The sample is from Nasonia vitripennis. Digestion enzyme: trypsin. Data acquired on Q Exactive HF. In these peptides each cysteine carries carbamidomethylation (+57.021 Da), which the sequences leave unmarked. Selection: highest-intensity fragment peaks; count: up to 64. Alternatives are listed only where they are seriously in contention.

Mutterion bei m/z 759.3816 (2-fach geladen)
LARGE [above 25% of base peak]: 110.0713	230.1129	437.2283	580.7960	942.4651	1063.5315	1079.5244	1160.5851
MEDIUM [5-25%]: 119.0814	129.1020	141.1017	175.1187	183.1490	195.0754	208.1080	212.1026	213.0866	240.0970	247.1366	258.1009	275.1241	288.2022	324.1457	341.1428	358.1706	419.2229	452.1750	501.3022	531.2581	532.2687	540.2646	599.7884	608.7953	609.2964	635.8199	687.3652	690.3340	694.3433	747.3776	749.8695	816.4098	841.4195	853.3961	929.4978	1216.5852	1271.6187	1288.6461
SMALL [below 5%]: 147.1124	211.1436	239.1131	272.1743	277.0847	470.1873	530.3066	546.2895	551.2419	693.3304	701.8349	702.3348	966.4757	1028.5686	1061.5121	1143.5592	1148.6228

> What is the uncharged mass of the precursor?
(m/z − 1.00728) × 2 = 1516.749 Da.

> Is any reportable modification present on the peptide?
Nope.

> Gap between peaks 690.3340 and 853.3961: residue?
Observed difference: 163.0621. Matching residue: tyrosine (Y). Residue mass: 163.0633.

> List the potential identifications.
TQQPPIYCNQIR (0.99)

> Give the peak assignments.
y1 175.1187 | y2 288.2022 | y4 530.3066 | y5 690.3340 | y6 853.3961 | y7 966.4757 | y8 1063.5315 | y8(2+) 532.2687 | y9 1160.5851 | y9(2+) 580.7960 | y10 1288.6461 | b2 230.1129 | b3 358.1706 | y9-NH3 1143.5592 | y10-NH3 1271.6187 | b2-H2O 212.1026 | b2-NH3 213.0866 | b3-NH3 341.1428 | internal PI-CO 183.1490 | internal PI 211.1436

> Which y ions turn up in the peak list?
y1, y2, y4, y5, y6, y7, y8, y9 and y10.